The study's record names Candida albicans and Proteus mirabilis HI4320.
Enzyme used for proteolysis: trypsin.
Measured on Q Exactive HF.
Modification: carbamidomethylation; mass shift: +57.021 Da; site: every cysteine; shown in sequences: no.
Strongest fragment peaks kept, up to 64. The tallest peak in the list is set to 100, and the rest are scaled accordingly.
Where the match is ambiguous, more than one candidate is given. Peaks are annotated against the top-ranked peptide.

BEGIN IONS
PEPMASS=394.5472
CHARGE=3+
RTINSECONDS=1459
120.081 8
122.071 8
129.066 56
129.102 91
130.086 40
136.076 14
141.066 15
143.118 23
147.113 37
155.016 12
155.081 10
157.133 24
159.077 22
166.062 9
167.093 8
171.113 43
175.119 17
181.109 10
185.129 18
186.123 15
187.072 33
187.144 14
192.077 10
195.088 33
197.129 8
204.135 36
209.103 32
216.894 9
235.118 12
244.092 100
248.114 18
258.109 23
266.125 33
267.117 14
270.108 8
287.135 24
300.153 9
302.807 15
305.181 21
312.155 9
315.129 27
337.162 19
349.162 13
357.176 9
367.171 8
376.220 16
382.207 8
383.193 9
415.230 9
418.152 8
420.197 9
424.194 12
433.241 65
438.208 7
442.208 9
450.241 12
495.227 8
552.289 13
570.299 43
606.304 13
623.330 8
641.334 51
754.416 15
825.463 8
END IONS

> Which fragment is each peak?
147.11 y1 +K, 204.14 y2 +G, 305.18 y3 +T, 376.22 y4 +A, 433.24 y5 +G, 570.30 y6 +H, 641.33 y7 +A, 754.42 y8 +L, 825.46 y9 +A, 171.11 b2 +LG, 357.18 b4 +AD, 129.10 y1-H2O, 130.09 y1-NH3, 186.12 y2-H2O, 415.23 y5-H2O, 552.29 y6-H2O, 623.33 y7-H2O, 143.12 a2, 244.09 internal GAD, 258.11 internal ADA, 266.13 internal AHG, 287.14 internal GATG, 300.15 internal DAL, 315.13 internal GADA, 337.16 internal AHGA, 367.17 internal HGAT

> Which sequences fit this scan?
LGADALAHGATGK, near certain

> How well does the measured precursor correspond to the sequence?
By calculation the m/z is 394.5473, which means an error of -0.2 ppm.

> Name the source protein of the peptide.
Argininosuccinate synthase (argG, B4F1G8, Proteus mirabilis), residues 113 to 125.